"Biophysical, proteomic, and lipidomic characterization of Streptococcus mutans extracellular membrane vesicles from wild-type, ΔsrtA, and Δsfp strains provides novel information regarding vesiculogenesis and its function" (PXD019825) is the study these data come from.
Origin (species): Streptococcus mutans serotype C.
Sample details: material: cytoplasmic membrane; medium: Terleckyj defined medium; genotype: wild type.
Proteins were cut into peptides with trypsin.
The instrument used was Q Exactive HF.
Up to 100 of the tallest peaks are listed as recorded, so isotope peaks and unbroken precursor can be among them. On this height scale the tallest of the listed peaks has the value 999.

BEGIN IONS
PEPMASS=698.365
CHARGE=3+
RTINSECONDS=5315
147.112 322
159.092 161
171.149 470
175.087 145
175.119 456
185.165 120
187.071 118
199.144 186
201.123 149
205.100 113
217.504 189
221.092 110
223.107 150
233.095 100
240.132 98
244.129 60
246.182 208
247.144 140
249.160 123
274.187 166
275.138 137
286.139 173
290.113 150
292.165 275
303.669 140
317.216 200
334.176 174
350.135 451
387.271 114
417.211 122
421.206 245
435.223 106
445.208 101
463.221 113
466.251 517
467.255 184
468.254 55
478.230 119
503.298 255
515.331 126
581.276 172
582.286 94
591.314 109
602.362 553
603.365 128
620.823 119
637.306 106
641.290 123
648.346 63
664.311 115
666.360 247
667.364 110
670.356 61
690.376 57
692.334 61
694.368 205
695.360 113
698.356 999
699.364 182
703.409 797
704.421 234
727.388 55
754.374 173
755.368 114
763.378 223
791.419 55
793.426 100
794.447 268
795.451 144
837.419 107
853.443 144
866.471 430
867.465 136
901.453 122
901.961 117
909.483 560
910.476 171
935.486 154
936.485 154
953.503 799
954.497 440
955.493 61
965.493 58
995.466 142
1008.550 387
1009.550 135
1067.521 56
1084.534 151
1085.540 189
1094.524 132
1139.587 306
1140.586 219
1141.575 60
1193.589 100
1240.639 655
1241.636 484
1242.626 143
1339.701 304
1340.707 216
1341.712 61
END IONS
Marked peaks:
y1 +K 147.112
y2 +V 246.182
y3 +A 317.216
y4 +W 503.298
y5 +Y 666.360
y6 +K 794.447
y7 +D 909.483
y8 +V 1008.550
y9 +M 1139.587
y10 +T 1240.639
y10^2 620.823
y11 +V 1339.701
y11^2 670.356
y15^2 901.453
y16^2 +K 965.493
b2 +YK 292.165
b3 +E 421.206
b4 +G 478.230
b5 +Y 641.290
b6 +I 754.374
b7 +V 853.443
b9 +TM 1085.540
b2-NH3 275.138
b9-H2O 1067.521
internal GYI 334.176
internal EGY 350.135
internal EGYI 463.221
imm. W 159.092
y5 iso1 667.364
y6 iso1 795.451
y15^2 iso1 901.961
y8 iso1 1009.550
y9 iso1 1140.586
y10 iso1 1241.636
y11 iso1 1340.707
y11 iso2 1341.712
Candidate: YKEGYIVTMVDKYWAVK [high, 99%]
Modifications: none; Chemical formula: C100H149N21O26S; Monoisotopic mass: 2092.0703 Da; Intensity explained: 39%; Bond coverage: 16 of 16; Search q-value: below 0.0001; Source protein: HD domain-containing protein (IGS65_000170, A0AAX1K2F2); Taxon: Streptococcus mutans; Order not fixed by the main ion series: none